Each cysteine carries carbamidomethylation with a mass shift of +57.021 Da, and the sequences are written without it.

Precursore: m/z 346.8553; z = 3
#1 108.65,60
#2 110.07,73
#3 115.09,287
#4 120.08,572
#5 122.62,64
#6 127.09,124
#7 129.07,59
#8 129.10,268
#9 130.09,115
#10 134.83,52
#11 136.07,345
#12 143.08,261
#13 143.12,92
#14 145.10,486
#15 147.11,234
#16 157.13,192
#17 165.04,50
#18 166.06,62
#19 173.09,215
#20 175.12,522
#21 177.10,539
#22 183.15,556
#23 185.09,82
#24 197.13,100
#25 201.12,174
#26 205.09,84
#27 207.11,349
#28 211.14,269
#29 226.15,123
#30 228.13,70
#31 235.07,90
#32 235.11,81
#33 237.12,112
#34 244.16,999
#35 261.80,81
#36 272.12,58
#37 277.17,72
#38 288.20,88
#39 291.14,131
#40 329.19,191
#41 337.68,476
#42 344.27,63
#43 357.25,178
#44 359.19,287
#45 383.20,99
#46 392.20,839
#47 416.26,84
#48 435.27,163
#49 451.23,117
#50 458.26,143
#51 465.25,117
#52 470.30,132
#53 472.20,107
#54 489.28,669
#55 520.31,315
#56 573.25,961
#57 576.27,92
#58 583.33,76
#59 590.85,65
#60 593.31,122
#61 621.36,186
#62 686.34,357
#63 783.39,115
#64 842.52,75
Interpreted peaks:
175.12: y1 +R
472.20: y3 +CH
573.25: y4 +T
686.34: y5 +I
783.39: y6 +P
392.20: y6(2+)
261.80: y6(3+)
143.08: b2 +AA
383.20: y6-H2O(2+)
115.09: a2
110.07: Imm-H
Proposed sequence: AALPITCHR 99%
Molecular formula: C44H75N15O12S; Precursor mass error: +0.0 ppm; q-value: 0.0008; Residues whose order the peaks leave open: C7-H8

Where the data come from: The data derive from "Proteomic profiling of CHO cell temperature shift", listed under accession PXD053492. The sample under study is from Cricetulus griseus. Experimental condition: strain: CHO-K1 (monoclonal antibody producing); material: cells; medium: SFM-II; treatment: temperature shift to 31 °C. Digestion: trypsin. Mass spectrometer Orbitrap Eclipse, fragmentation HCD.